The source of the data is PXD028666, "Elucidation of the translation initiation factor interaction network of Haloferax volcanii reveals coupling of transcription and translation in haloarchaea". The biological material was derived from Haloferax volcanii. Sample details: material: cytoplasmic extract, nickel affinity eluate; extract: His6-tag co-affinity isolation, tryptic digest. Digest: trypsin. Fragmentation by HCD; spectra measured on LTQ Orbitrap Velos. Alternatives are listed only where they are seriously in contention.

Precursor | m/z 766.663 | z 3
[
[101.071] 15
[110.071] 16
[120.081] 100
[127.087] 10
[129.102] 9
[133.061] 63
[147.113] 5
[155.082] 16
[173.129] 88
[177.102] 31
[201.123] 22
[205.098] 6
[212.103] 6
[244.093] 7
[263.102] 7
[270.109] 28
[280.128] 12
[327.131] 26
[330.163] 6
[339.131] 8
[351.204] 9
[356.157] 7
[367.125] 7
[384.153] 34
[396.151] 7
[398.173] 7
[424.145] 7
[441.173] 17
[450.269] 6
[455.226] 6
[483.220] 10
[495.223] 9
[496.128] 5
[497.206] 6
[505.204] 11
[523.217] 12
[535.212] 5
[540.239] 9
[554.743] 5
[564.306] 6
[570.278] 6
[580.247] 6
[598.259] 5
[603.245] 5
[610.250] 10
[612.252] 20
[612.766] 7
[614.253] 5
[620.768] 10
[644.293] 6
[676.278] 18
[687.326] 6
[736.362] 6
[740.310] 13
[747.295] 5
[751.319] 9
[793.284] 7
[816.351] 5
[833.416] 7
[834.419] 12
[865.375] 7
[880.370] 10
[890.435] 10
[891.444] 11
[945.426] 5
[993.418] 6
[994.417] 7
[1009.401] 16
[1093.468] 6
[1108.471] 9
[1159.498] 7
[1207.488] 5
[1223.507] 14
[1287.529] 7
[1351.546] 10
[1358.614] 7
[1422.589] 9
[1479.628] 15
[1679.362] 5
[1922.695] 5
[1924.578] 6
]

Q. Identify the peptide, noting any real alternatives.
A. TVEM[+15.9949]HHEEVDQAGPGDNVGFN (0.85); or TVEMHH[+15.9949]EEVDQAGPGDNVGFN (0.05)
Positional isomers that this scan does not fully resolve.

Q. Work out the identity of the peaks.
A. 120.081 (immonium F), 173.129 (a2), 133.061 (y1), 384.153 (int PGDN), 177.102 (int GF-CO), 270.109 (int PGD), 327.131 (int GPGD), 201.123 (b2), 612.252 (b10++), 676.278 (b11++), 1009.401 (b8), 110.071 (immonium H), 155.082 (int GP), 101.071 (immonium Q), 1479.628 (b13), 1223.507 (b10), 740.310 (b13++), 280.128 (y2), 505.204 (b8++), 483.220 (int PGDNV), 127.087 (int GP-CO), 1351.546 (b11), 880.370 (b7), 751.319 (b6), 1422.589 (b12), 540.239 (int PGDNVG), 1108.471 (b9), 495.223 (int HEEV), 263.102 (y2-NH3), 244.093 (int DQ), 396.151 (int HEE), 1159.498 (b10-CH4SO), 205.098 (int GF), 330.163 (b3), 212.103 (int GPG), 614.253 (b5), 554.743 (b9++), 603.245 (b10-H2O++)

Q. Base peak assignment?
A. The peak at m/z 120.081 is the ion immonium F, which here means the immonium ion of phenylalanine.

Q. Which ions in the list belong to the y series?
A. y1 and y2.